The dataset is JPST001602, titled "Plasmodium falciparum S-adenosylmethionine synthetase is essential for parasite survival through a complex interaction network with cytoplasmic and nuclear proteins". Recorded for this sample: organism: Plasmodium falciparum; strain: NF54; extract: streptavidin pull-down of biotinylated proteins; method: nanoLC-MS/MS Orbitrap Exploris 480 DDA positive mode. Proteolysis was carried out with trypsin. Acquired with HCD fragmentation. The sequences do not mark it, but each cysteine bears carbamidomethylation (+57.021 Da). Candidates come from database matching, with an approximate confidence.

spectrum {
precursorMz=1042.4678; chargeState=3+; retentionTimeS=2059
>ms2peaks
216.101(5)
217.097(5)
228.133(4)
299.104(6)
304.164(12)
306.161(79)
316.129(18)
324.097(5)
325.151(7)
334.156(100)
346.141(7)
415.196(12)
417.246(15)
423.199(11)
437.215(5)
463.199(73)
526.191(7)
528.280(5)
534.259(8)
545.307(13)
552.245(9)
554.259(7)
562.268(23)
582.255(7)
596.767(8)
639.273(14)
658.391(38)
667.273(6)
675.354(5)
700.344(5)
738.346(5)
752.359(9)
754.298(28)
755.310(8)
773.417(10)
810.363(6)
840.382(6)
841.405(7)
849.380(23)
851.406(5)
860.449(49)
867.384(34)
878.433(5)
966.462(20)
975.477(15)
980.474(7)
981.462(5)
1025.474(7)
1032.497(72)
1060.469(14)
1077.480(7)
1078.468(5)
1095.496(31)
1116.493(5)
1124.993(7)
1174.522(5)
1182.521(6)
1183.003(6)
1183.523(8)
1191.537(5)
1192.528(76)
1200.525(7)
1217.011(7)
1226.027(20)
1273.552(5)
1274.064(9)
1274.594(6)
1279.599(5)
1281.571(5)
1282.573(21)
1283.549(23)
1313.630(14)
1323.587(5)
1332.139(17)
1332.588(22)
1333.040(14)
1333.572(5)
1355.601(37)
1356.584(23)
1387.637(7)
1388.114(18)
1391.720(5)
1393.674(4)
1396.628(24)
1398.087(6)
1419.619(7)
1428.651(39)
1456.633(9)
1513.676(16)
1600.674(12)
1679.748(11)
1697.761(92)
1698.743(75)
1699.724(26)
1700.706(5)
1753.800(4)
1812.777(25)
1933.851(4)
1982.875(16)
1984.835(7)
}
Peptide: FWEVISDEHGIDPSGTYCGDSDLQLER [0.99]
PTMs: only the fixed ones
Molecular formula: C135H197N35O49S
Share of listed intensity explained: 66%
Bonds covered: 24 of 26
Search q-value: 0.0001
Residues whose order the peaks leave open: F1-W2, E26-R27
What each peak is:
- 304.164: y2+
- 306.161: a2+
- 316.129: internal WE
- 334.156: b2+
- 415.196: internal WEV
- 417.246: y3+
- 423.199: internal HGID
- 437.215: internal EHGI
- 463.199: b3+
- 528.280: y4-NH3+
- 545.307: y4+
- 562.268: b4+
- 596.767: y10++
- 658.391: y5+
- 675.354: b5+
- 773.417: y6+
- 840.382: y15-H2O++
- 849.380: y15++
- 860.449: y7+
- 975.477: y8+
- 1032.497: y9+
- 1060.469: y19++
- 1116.493: y20-NH3++
- 1124.993: y20++
- 1174.522: y10-H2O+
- 1182.521: y21++
- 1192.528: y10+
- 1200.525: b10+
- 1217.011: y22-H2O++
- 1226.027: y22++
- 1273.552: y23-H2O++
- 1274.064: y23-NH3++
- 1282.573: y23++
- 1313.630: b11+
- 1323.587: y24-NH3++
- 1355.601: y11+
- 1387.637: y25-H2O++
- 1388.114: y25-NH3++
- 1396.628: y25++
- 1428.651: b12+
- 1456.633: y12+
- 1513.676: y13+
- 1600.674: y14+
- 1679.748: y15-H2O+
- 1697.761: y15+
- 1812.777: y16+
- 1933.851: b17+
- 1982.875: y18+